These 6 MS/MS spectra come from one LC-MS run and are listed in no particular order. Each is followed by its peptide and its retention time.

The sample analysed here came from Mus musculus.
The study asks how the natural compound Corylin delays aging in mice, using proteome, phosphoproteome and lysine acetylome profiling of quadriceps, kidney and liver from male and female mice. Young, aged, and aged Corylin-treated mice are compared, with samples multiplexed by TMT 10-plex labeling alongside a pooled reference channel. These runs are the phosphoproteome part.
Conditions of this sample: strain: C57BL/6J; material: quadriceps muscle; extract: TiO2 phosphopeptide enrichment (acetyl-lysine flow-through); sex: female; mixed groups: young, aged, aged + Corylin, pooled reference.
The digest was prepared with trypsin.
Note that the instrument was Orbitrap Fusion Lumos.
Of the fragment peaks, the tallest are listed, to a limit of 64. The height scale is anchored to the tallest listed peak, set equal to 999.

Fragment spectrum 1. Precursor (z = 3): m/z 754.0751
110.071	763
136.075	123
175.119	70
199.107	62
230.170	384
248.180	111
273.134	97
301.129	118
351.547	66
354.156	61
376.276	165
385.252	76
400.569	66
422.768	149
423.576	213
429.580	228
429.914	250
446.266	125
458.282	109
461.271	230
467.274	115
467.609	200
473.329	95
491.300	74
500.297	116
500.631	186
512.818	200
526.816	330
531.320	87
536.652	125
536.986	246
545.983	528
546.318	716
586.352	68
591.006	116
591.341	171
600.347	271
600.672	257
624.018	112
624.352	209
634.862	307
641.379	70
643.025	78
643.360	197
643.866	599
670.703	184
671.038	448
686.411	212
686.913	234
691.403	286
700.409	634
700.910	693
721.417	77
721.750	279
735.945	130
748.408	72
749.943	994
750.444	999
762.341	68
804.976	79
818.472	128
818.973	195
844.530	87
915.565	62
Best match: (+229.16)-GK(+229.16)AEAHFSLVHYAGTVD
Confidence in the match: 0.99
Identified fragments:
ion	m/z
y7	762.341
b4	844.530
b4 2+	422.768
b5	915.565
b5 2+	458.282
b6 2+	526.816
b7 2+	600.347
b8 2+	643.866
b9 2+	700.409
b10 2+	749.943
b11 2+	818.472
b7-H2O 2+	591.341
b8-H2O 2+	634.862
b9-H2O 2+	691.403
H immonium	110.071
Y immonium	136.075
cleaved tag	230.170
b9 2+ isotope	700.910
b10 2+ isotope	750.444
b11 2+ isotope	818.973
Elution time: 50.0 minutes

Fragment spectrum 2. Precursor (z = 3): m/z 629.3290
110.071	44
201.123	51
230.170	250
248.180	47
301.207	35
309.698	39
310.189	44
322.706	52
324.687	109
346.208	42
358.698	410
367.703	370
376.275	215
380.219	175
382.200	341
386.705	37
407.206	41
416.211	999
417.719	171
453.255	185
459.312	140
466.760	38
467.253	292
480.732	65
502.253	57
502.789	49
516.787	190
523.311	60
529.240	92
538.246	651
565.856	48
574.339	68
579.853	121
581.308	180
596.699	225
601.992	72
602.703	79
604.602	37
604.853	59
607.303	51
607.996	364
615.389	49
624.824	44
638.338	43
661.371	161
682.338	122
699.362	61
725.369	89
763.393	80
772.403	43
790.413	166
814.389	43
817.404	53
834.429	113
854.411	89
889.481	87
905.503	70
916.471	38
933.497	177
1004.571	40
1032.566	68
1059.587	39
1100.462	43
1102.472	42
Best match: (+229.16)-RFDDAVVQ(+0.98)SDM(+15.99)K(+229.16)
Confidence in the match: 0.99
Identified fragments:
ion	m/z
y1	376.275
y2	523.311
y3	638.338
y4	725.369
y5	854.411
b3 2+	324.687
b4	763.393
b4 2+	382.200
b5	834.429
b5 2+	417.719
b6	933.497
b6 2+	467.253
b7	1032.566
b7 2+	516.787
b8 2+	581.308
b9 2+	624.824
b10 2+	682.338
y2-CH4SO	459.312
y3-CH4SO	574.339
y4-CH4SO	661.371
y5-CH4SO	790.413
y6-CH4SO	889.481
y8-CH4SO	1059.587
b5-NH3	817.404
b6-NH3	916.471
a6	905.503
a7	1004.571
precursor-CH4SO 3+	607.996
cleaved tag	230.170
Elution time: 39.1 minutes

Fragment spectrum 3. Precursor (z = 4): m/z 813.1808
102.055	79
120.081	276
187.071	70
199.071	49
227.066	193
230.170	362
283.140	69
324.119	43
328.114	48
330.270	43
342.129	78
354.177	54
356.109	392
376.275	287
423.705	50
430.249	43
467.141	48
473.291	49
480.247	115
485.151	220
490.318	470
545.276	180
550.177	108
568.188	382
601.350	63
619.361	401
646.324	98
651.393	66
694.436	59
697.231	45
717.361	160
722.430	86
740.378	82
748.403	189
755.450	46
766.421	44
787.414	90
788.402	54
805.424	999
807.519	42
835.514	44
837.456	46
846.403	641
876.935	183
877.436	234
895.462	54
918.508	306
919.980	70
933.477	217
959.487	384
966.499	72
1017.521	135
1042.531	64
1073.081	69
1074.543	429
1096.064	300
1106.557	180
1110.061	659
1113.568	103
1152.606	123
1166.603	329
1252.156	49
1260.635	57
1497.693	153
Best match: (+229.16)-AQ(+0.98)DTAELFFEDVRLPANALLGEENK(+229.16)
Confidence in the match: 0.98
Identified fragments:
ion	m/z
y1	376.275
y2	490.318
y3	619.361
y4	748.403
y5	805.424
y6	918.508
b2	430.249
b3	545.276
b4	646.324
b5	717.361
b6	846.403
b7	959.487
b8	1106.557
b11	1497.693
b13 2+	876.935
b14 2+	933.477
b16 2+	1017.521
b17 2+	1074.543
b18 2+	1110.061
b19 2+	1166.603
y2-NH3	473.291
y3-H2O	601.350
y5-H2O	787.414
y5-NH3	788.402
internal-GE	187.071
internal-PAN	283.140
internal-PANA	354.177
E immonium	102.055
F immonium	120.081
cleaved tag	230.170
b13 2+ isotope	877.436
Elution time: 81.8 minutes

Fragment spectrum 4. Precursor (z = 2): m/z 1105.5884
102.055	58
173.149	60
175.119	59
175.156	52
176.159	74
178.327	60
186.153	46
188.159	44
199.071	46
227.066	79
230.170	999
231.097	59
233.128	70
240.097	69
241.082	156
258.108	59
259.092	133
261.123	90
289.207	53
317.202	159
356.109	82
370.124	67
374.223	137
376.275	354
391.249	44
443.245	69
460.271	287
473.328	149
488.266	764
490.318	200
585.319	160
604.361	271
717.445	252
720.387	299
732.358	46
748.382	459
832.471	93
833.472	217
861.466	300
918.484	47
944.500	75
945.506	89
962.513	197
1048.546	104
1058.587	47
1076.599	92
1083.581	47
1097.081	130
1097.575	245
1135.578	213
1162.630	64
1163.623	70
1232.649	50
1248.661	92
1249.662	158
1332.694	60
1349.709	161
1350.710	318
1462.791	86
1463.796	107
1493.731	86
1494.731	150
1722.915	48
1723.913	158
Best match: (+229.16)-SGNPYITLSSQ(+0.98)DINNK(+229.16)
Confidence in the match: 0.98
Identified fragments:
ion	m/z
y1	376.275
y2	490.318
y3	604.361
y4	717.445
y5	832.471
y7	1048.546
y8	1135.578
y9	1248.661
y10	1349.709
y11	1462.791
y13	1722.915
b1	317.202
b2	374.223
b3	488.266
b4	585.319
b5	748.382
b6	861.466
b7	962.513
b9	1162.630
b10	1249.662
b12	1493.731
y10-NH3	1332.694
b7-H2O	944.500
a1	289.207
a3	460.271
a5	720.387
a6	833.472
precursor-NH3 2+	1097.081
internal-PY-CO	233.128
internal-PY	261.123
cleaved tag	230.170
b7-H2O isotope	945.506
precursor-NH3 2+ isotope	1097.575
y11 isotope	1463.796
b12 isotope	1494.731
Elution time: 55.6 minutes

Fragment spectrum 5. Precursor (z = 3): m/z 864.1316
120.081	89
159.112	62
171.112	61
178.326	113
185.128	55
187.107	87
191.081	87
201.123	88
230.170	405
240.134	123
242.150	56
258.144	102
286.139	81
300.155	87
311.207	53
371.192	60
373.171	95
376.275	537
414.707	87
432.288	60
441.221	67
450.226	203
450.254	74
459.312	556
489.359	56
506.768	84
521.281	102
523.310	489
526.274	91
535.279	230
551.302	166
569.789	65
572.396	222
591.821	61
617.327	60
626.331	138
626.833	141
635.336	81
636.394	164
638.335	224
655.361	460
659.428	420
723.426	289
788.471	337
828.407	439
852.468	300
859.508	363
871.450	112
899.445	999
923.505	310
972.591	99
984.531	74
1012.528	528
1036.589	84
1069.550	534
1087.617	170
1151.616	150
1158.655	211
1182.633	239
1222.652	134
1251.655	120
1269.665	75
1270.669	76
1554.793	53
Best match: (+229.16)-GYTSW(+3.99)AIGLSVADLAESIM(+15.99)K(+229.16)
Confidence in the match: 0.90
Identified fragments:
ion	m/z
y1	376.275
y2	523.310
y3	636.394
y4	723.426
y5	852.468
y6	923.505
y7	1036.589
y8	1151.616
y9	1222.652
b2	450.254
b3	551.302
b4	638.335
b5	828.407
b6	899.445
b7	1012.528
b8	1069.550
b9	1182.633
b10	1269.665
b13	1554.793
y2-CH4SO	459.312
y3-CH4SO	572.396
y4-CH4SO	659.428
y5-CH4SO	788.471
y6-CH4SO	859.508
y7-CH4SO	972.591
y8-CH4SO	1087.617
y9-CH4SO	1158.655
b10-H2O	1251.655
a6	871.450
a7	984.531
internal-SV-CO	159.112
internal-IG	171.112
internal-AI	185.128
internal-SV	187.107
internal-LS	201.123
internal-GLS-H2O	240.134
internal-AIG	242.150
internal-GLS	258.144
internal-VAD	286.139
internal-ADL	300.155
internal-ADLA	371.192
internal-SVAD	373.171
cleaved tag	230.170
b10 isotope	1270.669
Elution time: 84.7 minutes

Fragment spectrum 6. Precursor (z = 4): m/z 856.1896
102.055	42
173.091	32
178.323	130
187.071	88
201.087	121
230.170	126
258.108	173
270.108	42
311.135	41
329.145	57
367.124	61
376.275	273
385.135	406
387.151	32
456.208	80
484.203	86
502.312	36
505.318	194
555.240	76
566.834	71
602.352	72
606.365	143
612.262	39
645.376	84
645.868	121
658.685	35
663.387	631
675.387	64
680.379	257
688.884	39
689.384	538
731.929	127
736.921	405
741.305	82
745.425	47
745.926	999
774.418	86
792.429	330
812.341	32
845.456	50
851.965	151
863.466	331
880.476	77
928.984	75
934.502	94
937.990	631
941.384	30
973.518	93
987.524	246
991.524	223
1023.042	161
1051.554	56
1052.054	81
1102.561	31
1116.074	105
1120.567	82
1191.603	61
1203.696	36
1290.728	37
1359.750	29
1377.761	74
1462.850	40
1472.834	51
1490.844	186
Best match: (+229.16)-VTK(+229.16)SEEASSLPN(+0.98)GDVAGEAEGAAEGTEK(+229.16)
Confidence in the match: 0.95
Identified fragments:
ion	m/z
y1	376.275
y2	505.318
y3	606.365
y4	663.387
y5	792.429
y6	863.466
y7	934.502
y8	991.524
y9	1120.567
y10	1191.603
b5 2+	502.312
b6 2+	566.834
b7	1203.696
b7 2+	602.352
b8	1290.728
b8 2+	645.868
b9	1377.761
b9 2+	689.384
b10	1490.844
b10 2+	745.926
b12 2+	851.965
b13 2+	880.476
b14 2+	937.990
b15 2+	987.524
b16 2+	1023.042
b17 2+	1051.554
b18 2+	1116.074
y4-H2O	645.376
y5-H2O	774.418
y6-H2O	845.456
y8-H2O	973.518
y9-H2O	1102.561
b9-H2O	1359.750
b9-H2O 2+	680.379
b10-H2O	1472.834
b10-H2O 2+	736.921
b14-H2O 2+	928.984
a10	1462.850
internal-EA-CO	173.091
internal-GE	187.071
internal-EA	201.087
internal-AGE	258.108
internal-PN(+0.98)G	270.108
internal-AGEA	329.145
internal-PN(+0.98)GD	385.135
internal-N(+0.98)GDV	387.151
internal-PN(+0.98)GDV	484.203
internal-PN(+0.98)GDVA	555.240
internal-TK(+229.16)SE	675.387
E immonium	102.055
cleaved tag	230.170
b17 2+ isotope	1052.054
Elution time: 49.5 minutes